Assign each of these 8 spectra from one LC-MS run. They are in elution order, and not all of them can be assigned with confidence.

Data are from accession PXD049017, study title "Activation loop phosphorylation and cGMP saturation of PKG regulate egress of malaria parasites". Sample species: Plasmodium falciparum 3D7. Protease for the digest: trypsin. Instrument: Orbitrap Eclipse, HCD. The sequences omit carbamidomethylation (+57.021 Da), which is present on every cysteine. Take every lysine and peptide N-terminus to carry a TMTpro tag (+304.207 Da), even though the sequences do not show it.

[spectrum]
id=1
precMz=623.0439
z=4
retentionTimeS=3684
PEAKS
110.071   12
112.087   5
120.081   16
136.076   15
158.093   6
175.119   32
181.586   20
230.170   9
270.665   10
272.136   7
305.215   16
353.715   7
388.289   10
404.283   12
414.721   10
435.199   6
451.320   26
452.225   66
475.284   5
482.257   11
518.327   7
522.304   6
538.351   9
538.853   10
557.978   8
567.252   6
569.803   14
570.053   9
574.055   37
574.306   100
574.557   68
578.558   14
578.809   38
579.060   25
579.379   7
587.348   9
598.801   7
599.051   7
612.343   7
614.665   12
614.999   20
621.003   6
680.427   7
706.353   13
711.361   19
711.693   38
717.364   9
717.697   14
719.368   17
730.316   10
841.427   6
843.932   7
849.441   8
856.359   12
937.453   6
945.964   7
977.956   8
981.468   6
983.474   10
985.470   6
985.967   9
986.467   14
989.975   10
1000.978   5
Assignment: VNS(ph)FDRKGS(ph)YDYNR [secure, 98%]
Molecular formula: C90[13C]14H161N25[15N]4O37P2 | Explained intensity: 24% | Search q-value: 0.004 | Observed mass: 2488.146 Da
Assigned peaks:
m/z 112.087: immonium R-NH3
m/z 120.081: immonium F
m/z 136.076: immonium Y
m/z 158.093: y1-NH3
m/z 175.119: y1
m/z 272.136: y2-NH3
m/z 305.215: whole tag
m/z 404.283: b1
m/z 435.199: y3-NH3
m/z 452.225: y3
m/z 518.327: b2
m/z 567.252: y4
m/z 587.348: b3-H3PO4
m/z 730.316: y5
m/z 849.441: b5-H3PO4
m/z 856.359: y7-H3PO4

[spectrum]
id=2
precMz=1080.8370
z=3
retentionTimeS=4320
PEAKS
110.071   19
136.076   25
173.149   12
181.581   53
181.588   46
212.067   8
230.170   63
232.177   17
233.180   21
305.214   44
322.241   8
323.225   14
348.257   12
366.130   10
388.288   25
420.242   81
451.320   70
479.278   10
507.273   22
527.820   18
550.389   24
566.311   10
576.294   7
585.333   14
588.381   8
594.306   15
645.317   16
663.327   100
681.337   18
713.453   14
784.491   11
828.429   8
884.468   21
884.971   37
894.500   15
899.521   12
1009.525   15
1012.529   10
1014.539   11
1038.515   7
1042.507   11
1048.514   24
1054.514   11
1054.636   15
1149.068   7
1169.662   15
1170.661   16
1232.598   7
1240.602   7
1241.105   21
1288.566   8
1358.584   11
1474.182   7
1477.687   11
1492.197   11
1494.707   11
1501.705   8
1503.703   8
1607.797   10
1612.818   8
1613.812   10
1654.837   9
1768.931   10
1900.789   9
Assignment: DSSSPS(ph)YSYDINQQDDRNAYVK [uncertain, 40%] / DSSS(ph)PSYSYDINQQDDRNAYVK [outside chance, 35%] / DSSSPSYS(ph)YDINQQDDRNAYVK [outside chance, 10%] / DSSSPSY(ph)SYDINQQDDRNAYVK [outside chance, 5%]
Too few site-determining ions to place the modification firmly.
Observed mass: 3239.489 Da
Assigned peaks for the leading candidate:
m/z 136.076: immonium Y
m/z 305.214: whole tag
m/z 366.130: internal SYD
m/z 420.242: b1
m/z 451.320: y1
m/z 479.278: a2
m/z 507.273: b2
m/z 527.820: y6 2+
m/z 550.389: y2
m/z 566.311: a3
m/z 576.294: b3-H2O
m/z 585.333: y7 2+
m/z 594.306: b3
m/z 663.327: b4-H2O
m/z 681.337: b4
m/z 713.453: y3
m/z 784.491: y4
m/z 884.468: y12 2+
m/z 884.971: y12 2+ isotope
m/z 1054.636: y6
m/z 1169.662: y7
m/z 1170.661: y7 isotope
m/z 1654.837: y11

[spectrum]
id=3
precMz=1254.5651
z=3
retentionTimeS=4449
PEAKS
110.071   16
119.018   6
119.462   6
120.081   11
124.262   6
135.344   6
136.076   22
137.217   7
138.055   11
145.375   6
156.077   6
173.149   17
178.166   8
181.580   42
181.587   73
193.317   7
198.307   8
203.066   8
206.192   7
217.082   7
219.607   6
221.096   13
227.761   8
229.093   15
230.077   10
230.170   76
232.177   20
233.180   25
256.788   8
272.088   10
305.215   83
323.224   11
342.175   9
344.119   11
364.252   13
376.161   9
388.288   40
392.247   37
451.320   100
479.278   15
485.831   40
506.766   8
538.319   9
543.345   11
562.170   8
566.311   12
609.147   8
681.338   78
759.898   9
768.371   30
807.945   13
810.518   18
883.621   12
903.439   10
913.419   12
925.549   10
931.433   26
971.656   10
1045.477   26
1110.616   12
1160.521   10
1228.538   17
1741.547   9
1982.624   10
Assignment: SSSDSYNNS(ph)SDEFNNDIDDADDSKK [favoured, 80%] / SSSDSYNNSS(ph)DEFNNDIDDADDSKK [outside chance, 15%]
Too few site-determining ions to place the modification firmly.
Observed mass: 3760.673 Da
Assigned peaks for the leading candidate:
m/z 120.081: immonium F
m/z 136.076: immonium Y
m/z 203.066: internal SD
m/z 229.093: internal NN
m/z 230.077: internal ND
m/z 305.215: whole tag
m/z 344.119: internal NND
m/z 364.252: a1
m/z 376.161: internal FNN
m/z 392.247: b1
m/z 451.320: y1
m/z 479.278: b2
m/z 485.831: y3 2+
m/z 538.319: a3
m/z 543.345: y4 2+
m/z 566.311: b3
m/z 681.338: b4
m/z 768.371: b5
m/z 807.945: y9 2+
m/z 883.621: y2
m/z 903.439: a6
m/z 913.419: b6-H2O
m/z 931.433: b6
m/z 1045.477: b7
m/z 1228.538: b9-H3PO4

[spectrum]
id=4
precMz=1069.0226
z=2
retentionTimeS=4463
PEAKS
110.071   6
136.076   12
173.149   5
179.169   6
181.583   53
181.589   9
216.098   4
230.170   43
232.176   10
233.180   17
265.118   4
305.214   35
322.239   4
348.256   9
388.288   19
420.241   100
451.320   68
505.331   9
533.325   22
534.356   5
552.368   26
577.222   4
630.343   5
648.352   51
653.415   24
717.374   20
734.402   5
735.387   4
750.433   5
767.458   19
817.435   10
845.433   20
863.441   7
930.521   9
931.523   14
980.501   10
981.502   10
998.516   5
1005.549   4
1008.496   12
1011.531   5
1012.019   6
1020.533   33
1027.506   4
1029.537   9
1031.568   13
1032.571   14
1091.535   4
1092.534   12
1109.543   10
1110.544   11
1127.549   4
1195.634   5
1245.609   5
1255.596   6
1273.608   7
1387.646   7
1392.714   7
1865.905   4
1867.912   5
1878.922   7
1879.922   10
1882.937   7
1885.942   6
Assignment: DIDS(ph)QYTYNTTK [probable, 85%] / DIDSQYT(ph)YNTTK [outside chance, 10%]
Too few site-determining ions to place the modification firmly.
Molecular formula: C78[13C]14H144N17[15N]4O34P | Explained intensity: 55% | Observed mass: 2136.031 Da
Assigned peaks for the leading candidate:
m/z 136.076: immonium Y
m/z 216.098: internal NT
m/z 265.118: internal YT
m/z 305.214: whole tag
m/z 420.241: b1
m/z 451.320: y1
m/z 505.331: a2
m/z 533.325: b2
m/z 534.356: y2-H2O
m/z 552.368: y2
m/z 630.343: b3-H2O
m/z 648.352: b3
m/z 653.415: y3
m/z 717.374: b4-H3PO4
m/z 750.433: y4-NH3
m/z 767.458: y4
m/z 845.433: b5-H3PO4
m/z 930.521: y5
m/z 1008.496: b6-H3PO4
m/z 1031.568: y6
m/z 1032.571: y6 isotope
m/z 1109.543: b7-H3PO4
m/z 1110.544: b7-H3PO4 isotope

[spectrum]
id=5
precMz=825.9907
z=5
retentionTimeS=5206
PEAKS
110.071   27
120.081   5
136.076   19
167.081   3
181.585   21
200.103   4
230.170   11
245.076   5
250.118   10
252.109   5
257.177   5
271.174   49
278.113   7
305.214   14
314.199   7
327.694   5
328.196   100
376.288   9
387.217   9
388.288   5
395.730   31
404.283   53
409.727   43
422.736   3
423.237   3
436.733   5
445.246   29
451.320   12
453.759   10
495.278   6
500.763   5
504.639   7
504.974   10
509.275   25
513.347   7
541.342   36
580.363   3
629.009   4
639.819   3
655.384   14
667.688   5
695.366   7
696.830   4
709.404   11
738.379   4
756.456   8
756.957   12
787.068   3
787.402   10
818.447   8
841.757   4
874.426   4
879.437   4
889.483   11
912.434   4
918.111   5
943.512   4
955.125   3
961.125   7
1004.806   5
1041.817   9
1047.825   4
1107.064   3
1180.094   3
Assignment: VHNYAQMEDNY(ph)FETDEEDKRVDEEK [uncertain, 60%] / VHNYAQMEDNYFET(ph)DEEDKRVDEEK [uncertain, 40%]
Too few site-determining ions to place the modification firmly.
Observed mass: 4124.917 Da
Assigned peaks for the leading candidate:
m/z 110.071: immonium H
m/z 120.081: immonium F
m/z 136.076: immonium Y
m/z 200.103: internal AQ
m/z 245.076: internal ED
m/z 250.118: internal NY-CO
m/z 252.109: internal HN
m/z 271.174: b2 2+
m/z 278.113: internal NY
m/z 305.214: whole tag
m/z 328.196: b3 2+
m/z 376.288: a1
m/z 404.283: b1
m/z 409.727: b4 2+
m/z 436.733: b5-NH3 2+
m/z 445.246: b5 2+
m/z 451.320: y1
m/z 500.763: b6-NH3 2+
m/z 504.639: y7 3+
m/z 504.974: y7 3+ isotope
m/z 509.275: b6 2+
m/z 513.347: a2
m/z 541.342: b2
m/z 580.363: y2
m/z 629.009: y10 3+
m/z 655.384: b3
m/z 696.830: b9 2+
m/z 709.404: y3
m/z 756.456: y7 2+
m/z 756.957: y7 2+ isotope
m/z 818.447: b4
m/z 889.483: b5
m/z 1107.064: y13-NH3 2+
m/z 1180.094: y14-H2O 2+

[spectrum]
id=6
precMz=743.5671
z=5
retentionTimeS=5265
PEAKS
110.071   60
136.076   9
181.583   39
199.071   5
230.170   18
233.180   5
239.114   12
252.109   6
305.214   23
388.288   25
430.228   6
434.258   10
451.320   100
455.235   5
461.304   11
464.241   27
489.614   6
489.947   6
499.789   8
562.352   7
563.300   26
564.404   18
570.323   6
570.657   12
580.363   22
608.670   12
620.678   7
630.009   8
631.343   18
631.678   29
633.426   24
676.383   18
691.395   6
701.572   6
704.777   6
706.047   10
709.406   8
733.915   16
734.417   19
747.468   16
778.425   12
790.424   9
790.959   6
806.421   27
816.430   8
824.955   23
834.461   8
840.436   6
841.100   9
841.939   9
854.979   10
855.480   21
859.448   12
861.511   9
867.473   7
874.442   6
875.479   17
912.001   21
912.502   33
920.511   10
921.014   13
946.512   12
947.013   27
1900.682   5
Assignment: EEINS(ph)IKEDTHLDNYQHNNS(ph)IK [secure, 98%]
Molecular formula: C135[13C]21H250N36[15N]6O57P2 | Explained intensity: 40% | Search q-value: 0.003 | Observed mass: 3712.799 Da
Assigned peaks:
m/z 110.071: immonium H
m/z 136.076: immonium Y
m/z 305.214: whole tag
m/z 434.258: b1
m/z 451.320: y1
m/z 499.789: y6-H3PO4 2+
m/z 563.300: b2
m/z 564.404: y2
m/z 633.426: y3-H3PO4
m/z 676.383: b3
m/z 747.468: y4-H3PO4
m/z 778.425: internal KEDT
m/z 790.424: b4
m/z 816.430: b8 2+
m/z 824.955: b9-H3PO4 2+
m/z 859.448: b5-H3PO4
m/z 861.511: y5-H3PO4
m/z 875.479: b10-H3PO4 2+

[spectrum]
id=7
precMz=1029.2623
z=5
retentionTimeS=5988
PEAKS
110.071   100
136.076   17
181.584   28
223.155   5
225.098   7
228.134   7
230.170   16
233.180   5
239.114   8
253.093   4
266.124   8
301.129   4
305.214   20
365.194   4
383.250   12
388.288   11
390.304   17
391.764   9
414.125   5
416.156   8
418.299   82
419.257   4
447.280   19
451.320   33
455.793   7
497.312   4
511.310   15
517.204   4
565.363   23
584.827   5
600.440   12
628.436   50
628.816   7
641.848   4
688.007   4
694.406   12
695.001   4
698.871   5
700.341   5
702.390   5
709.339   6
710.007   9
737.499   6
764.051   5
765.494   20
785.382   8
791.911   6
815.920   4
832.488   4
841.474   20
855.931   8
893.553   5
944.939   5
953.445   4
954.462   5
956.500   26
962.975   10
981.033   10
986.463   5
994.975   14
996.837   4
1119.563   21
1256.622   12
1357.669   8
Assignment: IPLHQQM(ox)NNANEYDHININYDS(ph)NDECLETHYDFENK [favoured, 65%] / IPLHQQM(ox)NNANEYDHININY(ph)DSNDECLETHYDFENK [outside chance, 30%]
Too few site-determining ions to place the modification firmly.
Observed mass: 5141.275 Da
Assigned peaks for the leading candidate:
m/z 110.071: immonium H
m/z 136.076: immonium Y
m/z 225.098: internal DH-CO
m/z 228.134: internal IN
m/z 239.114: internal TH
m/z 253.093: internal DH
m/z 266.124: internal HQ
m/z 301.129: internal HY
m/z 305.214: whole tag
m/z 365.194: internal HIN
m/z 383.250: b4 2+
m/z 390.304: a1
m/z 416.156: internal YDH
m/z 418.299: b1
m/z 447.280: b5 2+
m/z 451.320: y1
m/z 511.310: b6 2+
m/z 517.204: internal THYD
m/z 565.363: y2
m/z 584.827: b7 2+
m/z 600.440: a3
m/z 628.436: b3
m/z 628.816: y7 2+
m/z 641.848: b8 2+
m/z 694.406: y3
m/z 698.871: b9 2+
m/z 709.339: b15 3+
m/z 737.499: a4
m/z 765.494: b4
m/z 841.474: y4
m/z 855.931: b12 2+
m/z 893.553: b5
m/z 944.939: y12 2+
m/z 956.500: y5
m/z 986.463: b14-NH3 2+
m/z 994.975: b14 2+
m/z 1119.563: y6
m/z 1256.622: y7
m/z 1357.669: y8

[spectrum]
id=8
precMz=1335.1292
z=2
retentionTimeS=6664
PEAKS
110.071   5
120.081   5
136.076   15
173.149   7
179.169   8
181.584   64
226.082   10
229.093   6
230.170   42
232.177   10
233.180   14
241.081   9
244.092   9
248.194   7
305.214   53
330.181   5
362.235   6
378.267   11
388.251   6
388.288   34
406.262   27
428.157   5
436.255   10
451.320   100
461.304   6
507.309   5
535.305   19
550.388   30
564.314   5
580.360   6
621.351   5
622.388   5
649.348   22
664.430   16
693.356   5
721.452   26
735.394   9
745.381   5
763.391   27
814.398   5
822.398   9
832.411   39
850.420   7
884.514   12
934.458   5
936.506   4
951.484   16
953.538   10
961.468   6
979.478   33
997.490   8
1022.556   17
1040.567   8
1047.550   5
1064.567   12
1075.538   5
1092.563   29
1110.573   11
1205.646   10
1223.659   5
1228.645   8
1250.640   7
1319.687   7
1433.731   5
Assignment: TENNSFLLNNS(ph)S(ph)YGNVK [favoured, 80%] / TENNS(ph)FLLNNSS(ph)YGNVK [outside chance, 15%]
Too few site-determining ions to place the modification firmly.
Observed mass: 2668.244 Da
Assigned peaks for the leading candidate:
m/z 120.081: immonium F
m/z 136.076: immonium Y
m/z 226.082: internal EN-H2O
m/z 229.093: internal NN
m/z 244.092: internal EN
m/z 305.214: whole tag
m/z 378.267: a1
m/z 406.262: b1
m/z 451.320: y1
m/z 507.309: a2
m/z 535.305: b2
m/z 550.388: y2
m/z 621.351: a3
m/z 649.348: b3
m/z 664.430: y3
m/z 721.452: y4
m/z 735.394: a4
m/z 745.381: b4-H2O
m/z 763.391: b4
m/z 832.411: b5-H2O
m/z 850.420: b5
m/z 884.514: y5
m/z 953.538: y6-H3PO4
m/z 979.478: b6-H2O
m/z 997.490: b6
m/z 1092.563: b7-H2O
m/z 1110.573: b7
m/z 1205.646: b8-H2O
m/z 1223.659: b8
m/z 1319.687: b9-H2O
m/z 1433.731: b10-H2O